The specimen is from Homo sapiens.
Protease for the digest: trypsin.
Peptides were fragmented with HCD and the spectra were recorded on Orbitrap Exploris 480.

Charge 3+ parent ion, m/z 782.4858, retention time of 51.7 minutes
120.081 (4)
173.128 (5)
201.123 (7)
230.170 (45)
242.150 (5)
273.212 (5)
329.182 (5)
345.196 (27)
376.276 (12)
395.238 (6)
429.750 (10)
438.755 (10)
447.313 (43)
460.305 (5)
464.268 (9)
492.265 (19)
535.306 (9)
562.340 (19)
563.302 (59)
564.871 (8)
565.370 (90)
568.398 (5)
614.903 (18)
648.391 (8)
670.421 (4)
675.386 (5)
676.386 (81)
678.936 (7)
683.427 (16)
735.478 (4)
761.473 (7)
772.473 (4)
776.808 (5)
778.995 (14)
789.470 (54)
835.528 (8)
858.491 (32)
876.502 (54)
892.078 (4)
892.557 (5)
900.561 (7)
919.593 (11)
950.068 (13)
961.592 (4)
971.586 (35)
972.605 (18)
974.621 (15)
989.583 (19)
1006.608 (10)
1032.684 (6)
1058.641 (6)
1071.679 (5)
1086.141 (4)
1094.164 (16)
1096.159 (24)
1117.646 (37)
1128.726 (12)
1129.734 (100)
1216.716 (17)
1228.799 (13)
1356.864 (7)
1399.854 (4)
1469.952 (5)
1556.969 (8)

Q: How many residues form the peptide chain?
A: 15 residues.

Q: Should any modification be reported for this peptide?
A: Yes. The peptide carries the following: a TMT 6/10/11-plex tag on the N-terminus, a TMT 6/10/11-plex tag on K12 and a TMT 6/10/11-plex tag on K15.

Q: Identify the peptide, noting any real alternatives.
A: (tmt)-DFALLSLQVPLK(tmt)DAK(tmt)
ID confidence: very strong, 99%
Competing matches: none found

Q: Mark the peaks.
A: imm(F) = 120.081, internal LS-CO = 173.128, internal LS = 201.123, whole tag = 230.170, internal LQ = 242.150, internal SLQ = 329.182, b1 = 345.196, y1 = 376.276, y2 = 447.313, y4(2+) = 460.305, a2 = 464.268, b2 = 492.265, a3 = 535.306, y3 = 562.340, b3 = 563.302, y6(2+) = 565.370, internal PLK(tmt) = 568.398, y7(2+) = 614.903, a4 = 648.391, y8-NH3(2+) = 670.421, b4 = 676.386, y8(2+) = 678.936, internal PLK(tmt)D = 683.427, y9(2+) = 735.478, a5 = 761.473, parent-NH3(3+) = 776.808, y10(2+) = 778.995, b5 = 789.470, y11(2+) = 835.528, b6-H2O = 858.491, b6 = 876.502, y12(2+) = 892.078, b12(2+) = 892.557, y4 = 919.593, b13(2+) = 950.068, a7 = 961.592, b7-H2O = 971.586, b7 = 989.583, y5 = 1032.684, b8 = 1117.646, y6 = 1129.734, b9 = 1216.716, y7 = 1228.799, y8 = 1356.864, y9 = 1469.952, y10 = 1556.969

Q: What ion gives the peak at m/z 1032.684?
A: m/z 1032.684 = y5; the last 5 residues (LKDAK), charge 1+.